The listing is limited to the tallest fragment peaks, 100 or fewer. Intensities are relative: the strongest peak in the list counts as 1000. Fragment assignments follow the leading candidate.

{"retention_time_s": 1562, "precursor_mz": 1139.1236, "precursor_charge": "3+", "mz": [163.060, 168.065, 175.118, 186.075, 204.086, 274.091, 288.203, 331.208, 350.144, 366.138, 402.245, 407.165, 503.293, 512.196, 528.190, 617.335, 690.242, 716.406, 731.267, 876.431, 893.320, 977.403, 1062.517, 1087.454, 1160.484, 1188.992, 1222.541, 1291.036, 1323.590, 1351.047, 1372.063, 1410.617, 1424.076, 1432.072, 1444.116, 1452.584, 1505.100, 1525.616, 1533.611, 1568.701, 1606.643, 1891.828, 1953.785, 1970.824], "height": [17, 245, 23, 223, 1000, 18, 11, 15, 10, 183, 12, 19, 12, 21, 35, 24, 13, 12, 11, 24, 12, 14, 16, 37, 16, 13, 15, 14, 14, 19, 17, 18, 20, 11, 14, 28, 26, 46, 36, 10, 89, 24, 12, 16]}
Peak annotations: -
Matches: unidentified
Neutral mass: 3414.349 Da

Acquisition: Protein cleavage by trypsin. Note that fragmentation was by HCD.